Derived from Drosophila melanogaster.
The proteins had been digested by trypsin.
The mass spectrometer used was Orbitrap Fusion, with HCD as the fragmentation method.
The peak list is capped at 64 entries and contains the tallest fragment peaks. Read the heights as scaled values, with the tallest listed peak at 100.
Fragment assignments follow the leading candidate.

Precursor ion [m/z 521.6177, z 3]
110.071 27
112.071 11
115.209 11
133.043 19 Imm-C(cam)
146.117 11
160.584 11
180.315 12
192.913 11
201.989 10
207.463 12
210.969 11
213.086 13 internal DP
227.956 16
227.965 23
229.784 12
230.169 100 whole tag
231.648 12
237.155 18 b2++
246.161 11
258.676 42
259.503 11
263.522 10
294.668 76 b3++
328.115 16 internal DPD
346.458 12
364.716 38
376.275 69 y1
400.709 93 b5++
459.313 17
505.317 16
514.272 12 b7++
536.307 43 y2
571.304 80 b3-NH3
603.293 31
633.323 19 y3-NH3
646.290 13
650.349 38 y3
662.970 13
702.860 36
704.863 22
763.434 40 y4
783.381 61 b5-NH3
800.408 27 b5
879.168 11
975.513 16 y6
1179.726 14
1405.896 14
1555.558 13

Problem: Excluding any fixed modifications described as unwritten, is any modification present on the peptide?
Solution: Yes, the peptide bears a TMT 6/10/11-plex tag on the N-terminus, carbamidomethylation on C8 and a TMT 6/10/11-plex tag on K9.

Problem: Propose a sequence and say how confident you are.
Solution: [+229.1629]-SRDPDINC[+57.0215]K[+229.1629] (prob. 99%)

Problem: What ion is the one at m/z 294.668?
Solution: The m/z 294.668 peak is b3++, meaning the first 3 residues (SRD), charge 2+.

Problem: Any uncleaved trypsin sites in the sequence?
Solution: Count: 1. Location: after R2.